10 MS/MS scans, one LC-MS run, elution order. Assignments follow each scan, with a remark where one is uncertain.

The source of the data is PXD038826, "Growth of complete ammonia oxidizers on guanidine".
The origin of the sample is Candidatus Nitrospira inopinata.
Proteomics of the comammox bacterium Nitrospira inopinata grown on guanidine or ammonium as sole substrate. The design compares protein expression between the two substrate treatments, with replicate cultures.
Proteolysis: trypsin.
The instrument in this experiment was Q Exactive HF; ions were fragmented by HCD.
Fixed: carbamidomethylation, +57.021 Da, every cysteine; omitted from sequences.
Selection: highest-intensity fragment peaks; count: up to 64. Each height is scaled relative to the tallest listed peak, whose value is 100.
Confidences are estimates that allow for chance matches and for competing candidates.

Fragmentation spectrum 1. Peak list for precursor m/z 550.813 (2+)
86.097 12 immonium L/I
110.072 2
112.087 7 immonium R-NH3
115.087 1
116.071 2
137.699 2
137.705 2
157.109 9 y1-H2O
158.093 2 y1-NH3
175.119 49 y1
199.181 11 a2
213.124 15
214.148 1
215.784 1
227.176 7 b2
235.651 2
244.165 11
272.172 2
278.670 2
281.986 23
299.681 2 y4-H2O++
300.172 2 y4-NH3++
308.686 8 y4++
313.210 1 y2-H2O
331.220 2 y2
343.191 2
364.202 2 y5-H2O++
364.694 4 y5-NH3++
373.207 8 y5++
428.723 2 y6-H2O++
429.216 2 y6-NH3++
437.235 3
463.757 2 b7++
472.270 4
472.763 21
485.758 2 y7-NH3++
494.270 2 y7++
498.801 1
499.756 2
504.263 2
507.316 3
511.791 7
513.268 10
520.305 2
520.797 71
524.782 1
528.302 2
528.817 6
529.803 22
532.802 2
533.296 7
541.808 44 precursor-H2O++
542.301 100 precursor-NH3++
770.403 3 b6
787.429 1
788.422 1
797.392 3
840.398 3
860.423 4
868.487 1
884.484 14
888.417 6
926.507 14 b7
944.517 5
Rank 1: LLEEERRR (65%); or none of these (35%)

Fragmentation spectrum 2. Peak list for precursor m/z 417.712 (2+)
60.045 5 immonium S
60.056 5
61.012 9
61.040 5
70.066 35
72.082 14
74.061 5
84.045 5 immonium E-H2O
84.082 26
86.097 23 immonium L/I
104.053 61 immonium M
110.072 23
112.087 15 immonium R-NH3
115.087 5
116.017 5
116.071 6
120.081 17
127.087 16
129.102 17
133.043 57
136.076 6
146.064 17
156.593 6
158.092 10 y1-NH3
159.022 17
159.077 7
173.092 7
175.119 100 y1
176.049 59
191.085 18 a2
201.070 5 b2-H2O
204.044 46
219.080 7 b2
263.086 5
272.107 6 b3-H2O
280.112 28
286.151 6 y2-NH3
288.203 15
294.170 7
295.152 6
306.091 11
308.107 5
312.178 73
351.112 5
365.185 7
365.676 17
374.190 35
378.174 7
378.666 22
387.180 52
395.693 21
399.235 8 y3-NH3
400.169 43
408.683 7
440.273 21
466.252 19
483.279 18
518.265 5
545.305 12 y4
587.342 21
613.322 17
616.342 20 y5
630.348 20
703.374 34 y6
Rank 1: MSAEIQR (80%); or none of these (20%)

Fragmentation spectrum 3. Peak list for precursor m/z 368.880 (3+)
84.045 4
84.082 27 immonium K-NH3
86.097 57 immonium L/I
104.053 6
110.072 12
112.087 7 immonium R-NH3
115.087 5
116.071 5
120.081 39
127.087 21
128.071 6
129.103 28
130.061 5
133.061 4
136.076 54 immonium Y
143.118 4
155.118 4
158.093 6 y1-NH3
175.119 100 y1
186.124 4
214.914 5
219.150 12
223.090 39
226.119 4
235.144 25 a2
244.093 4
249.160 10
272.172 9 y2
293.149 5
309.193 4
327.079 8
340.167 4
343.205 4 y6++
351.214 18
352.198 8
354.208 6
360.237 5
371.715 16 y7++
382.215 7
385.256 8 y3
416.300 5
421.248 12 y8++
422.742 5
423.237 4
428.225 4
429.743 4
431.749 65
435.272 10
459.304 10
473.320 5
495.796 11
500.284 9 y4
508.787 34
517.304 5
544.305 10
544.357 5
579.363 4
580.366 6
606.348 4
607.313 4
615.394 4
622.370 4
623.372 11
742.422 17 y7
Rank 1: VYVGGKDIPR at M+1 (90%)
Elemental formula: C50H82N14O14

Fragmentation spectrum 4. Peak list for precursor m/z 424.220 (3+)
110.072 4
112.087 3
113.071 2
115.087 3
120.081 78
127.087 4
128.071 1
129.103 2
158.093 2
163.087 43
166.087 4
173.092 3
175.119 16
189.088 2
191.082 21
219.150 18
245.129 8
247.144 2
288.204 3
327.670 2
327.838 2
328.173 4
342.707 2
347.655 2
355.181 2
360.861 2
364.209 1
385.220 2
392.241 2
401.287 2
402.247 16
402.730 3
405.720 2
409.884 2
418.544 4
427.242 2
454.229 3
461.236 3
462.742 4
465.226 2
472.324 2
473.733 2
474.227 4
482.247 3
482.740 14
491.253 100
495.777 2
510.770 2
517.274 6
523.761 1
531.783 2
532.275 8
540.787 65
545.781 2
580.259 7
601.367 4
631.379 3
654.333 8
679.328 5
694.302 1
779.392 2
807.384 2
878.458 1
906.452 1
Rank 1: no peptide assigned

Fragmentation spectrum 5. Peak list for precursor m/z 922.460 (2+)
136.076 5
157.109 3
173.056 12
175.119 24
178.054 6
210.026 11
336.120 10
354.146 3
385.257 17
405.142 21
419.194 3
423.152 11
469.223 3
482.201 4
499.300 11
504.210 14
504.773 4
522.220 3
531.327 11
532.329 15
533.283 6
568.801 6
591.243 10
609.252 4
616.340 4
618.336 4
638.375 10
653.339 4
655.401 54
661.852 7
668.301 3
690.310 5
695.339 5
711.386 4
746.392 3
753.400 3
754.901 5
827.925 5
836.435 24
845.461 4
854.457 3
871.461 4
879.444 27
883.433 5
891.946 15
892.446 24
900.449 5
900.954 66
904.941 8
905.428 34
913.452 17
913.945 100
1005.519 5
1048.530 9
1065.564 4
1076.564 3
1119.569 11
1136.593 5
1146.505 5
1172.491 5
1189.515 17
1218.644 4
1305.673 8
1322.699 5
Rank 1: none found

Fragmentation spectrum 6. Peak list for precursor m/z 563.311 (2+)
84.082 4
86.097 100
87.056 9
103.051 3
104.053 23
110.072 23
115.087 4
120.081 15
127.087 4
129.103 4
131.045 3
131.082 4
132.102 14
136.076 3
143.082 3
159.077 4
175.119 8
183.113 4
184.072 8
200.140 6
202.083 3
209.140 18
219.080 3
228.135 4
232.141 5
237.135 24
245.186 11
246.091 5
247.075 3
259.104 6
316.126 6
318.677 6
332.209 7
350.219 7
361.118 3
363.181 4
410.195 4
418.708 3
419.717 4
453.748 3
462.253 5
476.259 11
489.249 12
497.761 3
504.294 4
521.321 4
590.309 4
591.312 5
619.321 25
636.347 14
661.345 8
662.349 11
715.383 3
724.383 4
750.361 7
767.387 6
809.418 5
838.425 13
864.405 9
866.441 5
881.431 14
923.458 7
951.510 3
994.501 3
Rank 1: no reliable match

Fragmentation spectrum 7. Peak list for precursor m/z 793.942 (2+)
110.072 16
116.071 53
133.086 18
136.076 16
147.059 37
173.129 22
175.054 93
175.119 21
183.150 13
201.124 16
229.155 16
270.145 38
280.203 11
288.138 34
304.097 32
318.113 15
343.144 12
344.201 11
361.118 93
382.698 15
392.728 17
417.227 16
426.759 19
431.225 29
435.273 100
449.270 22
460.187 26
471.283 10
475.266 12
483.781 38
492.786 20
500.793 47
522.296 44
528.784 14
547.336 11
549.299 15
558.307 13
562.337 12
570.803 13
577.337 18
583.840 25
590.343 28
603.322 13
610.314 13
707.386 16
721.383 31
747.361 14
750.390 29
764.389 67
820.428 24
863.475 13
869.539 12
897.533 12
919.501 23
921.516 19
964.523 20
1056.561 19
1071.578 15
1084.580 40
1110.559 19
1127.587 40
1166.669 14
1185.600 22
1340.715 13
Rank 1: none found

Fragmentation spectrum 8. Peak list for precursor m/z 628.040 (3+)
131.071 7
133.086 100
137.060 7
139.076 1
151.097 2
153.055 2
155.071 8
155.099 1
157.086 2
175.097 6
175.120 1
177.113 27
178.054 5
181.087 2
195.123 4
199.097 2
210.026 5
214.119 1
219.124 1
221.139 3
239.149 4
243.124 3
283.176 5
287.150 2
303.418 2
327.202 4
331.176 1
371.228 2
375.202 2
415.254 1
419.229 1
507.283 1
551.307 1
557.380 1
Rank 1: unassigned

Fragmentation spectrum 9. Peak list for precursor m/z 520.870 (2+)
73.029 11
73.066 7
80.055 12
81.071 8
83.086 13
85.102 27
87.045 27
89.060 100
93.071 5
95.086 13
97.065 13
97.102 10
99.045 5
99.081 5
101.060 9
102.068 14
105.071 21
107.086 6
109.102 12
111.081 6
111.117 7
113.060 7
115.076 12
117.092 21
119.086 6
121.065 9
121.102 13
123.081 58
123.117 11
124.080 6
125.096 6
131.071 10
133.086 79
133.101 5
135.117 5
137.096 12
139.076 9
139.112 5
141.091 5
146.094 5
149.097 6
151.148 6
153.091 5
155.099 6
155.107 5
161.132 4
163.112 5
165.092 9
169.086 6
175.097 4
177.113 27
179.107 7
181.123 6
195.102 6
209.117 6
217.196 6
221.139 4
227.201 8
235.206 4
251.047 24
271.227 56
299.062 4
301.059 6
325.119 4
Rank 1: no confident match

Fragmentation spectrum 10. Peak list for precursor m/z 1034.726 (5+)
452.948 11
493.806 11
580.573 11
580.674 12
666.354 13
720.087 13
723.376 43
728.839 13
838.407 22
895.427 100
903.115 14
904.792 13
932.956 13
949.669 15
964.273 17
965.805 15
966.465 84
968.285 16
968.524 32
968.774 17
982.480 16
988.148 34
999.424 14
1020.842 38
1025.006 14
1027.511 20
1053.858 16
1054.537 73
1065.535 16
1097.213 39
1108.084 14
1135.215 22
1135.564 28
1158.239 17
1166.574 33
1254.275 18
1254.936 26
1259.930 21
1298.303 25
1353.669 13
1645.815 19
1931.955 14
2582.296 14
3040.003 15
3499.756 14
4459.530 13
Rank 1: none found